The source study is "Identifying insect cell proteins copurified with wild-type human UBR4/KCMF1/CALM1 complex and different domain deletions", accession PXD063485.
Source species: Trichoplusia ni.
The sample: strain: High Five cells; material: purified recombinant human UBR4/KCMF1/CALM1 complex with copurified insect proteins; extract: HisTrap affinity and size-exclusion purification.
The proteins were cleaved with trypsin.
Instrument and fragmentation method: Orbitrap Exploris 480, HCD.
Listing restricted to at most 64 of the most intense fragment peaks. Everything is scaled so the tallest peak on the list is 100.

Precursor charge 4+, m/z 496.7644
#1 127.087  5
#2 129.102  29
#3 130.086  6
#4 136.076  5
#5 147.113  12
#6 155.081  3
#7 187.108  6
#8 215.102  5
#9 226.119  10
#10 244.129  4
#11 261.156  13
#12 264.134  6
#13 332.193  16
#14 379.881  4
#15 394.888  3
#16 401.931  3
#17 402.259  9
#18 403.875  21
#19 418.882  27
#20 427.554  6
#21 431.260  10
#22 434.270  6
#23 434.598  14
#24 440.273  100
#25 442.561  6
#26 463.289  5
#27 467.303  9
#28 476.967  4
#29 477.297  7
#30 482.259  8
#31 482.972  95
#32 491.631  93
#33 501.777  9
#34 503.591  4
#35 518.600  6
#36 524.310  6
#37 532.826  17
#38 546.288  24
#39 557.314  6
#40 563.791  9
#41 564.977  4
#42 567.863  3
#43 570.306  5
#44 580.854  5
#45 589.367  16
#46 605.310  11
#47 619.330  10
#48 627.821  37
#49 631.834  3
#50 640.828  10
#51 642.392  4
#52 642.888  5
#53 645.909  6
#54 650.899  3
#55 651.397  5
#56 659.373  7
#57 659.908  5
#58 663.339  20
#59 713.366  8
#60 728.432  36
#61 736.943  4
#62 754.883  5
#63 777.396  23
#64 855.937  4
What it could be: {"(cam)-AYVRLARDHDALDVANK": "likely", "AYVRLARD(cam)HDALDVANK": "long shot", "AYVRLARDH(cam)DALDVANK": "long shot"}
The peaks do not settle the modification site.
Neutral mass: 1983.028 Da
Fragment annotation (first sequence): 129.102 (y1-H2O), 130.086 (y1-NH3), 136.076 (imm(Y)), 147.113 (y1), 244.129 (y2-NH3), 261.156 (y2), 264.134 (a2), 332.193 (y3), 418.882 (b10 3+), 431.260 (y4), 442.561 (b11 3+), 501.777 (b8 2+), 518.600 (b13 3+), 546.288 (y5), 564.977 (y15 3+), 570.306 (b9 2+), 619.330 (y16 3+), 627.821 (b10 2+), 659.373 (y6), 663.339 (b11 2+), 777.396 (b13 2+)